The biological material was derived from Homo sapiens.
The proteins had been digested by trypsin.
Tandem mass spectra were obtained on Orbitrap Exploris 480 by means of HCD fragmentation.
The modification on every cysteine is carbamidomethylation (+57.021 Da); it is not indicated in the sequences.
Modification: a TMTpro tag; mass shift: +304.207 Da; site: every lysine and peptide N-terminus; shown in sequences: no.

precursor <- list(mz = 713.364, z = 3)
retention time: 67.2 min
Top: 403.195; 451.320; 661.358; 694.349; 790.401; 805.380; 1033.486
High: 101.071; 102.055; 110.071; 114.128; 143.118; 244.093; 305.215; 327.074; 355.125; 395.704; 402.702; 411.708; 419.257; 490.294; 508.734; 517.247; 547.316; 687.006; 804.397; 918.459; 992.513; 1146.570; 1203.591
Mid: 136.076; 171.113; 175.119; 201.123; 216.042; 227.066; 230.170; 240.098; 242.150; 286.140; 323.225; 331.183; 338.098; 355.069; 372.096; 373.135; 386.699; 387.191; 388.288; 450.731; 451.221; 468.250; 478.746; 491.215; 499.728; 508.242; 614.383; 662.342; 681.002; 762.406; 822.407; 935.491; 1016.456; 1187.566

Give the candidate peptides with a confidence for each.
NAGNEQDLGIQY[+79.9663]K 0.99

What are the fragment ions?
451.320 y1, 694.349 y2, 822.407 y3, 411.708 y3^2, 935.491 y4, 468.250 y4^2, 992.513 y5, 419.257 b1, 490.294 b2, 547.316 b3, 661.358 b4, 790.401 b5, 918.459 b6, 1033.486 b7, 1146.570 b8, 1203.591 b9, 804.397 y3-H2O, 805.380 y3-NH3, 403.195 y3-NH3^2, 1016.456 b7-NH3, 762.406 a5, 143.118 internal LG-CO, 171.113 internal LG, 242.150 internal IQ, 244.093 internal NE, 286.140 internal DLG, 355.125 internal EQD-H2O, 372.096 internal QY[+79.9663], 373.135 internal EQD, 101.071 imm Q, 102.055 imm E, 136.076 imm Y, 216.042 imm Y(ph), 305.215 cleaved tag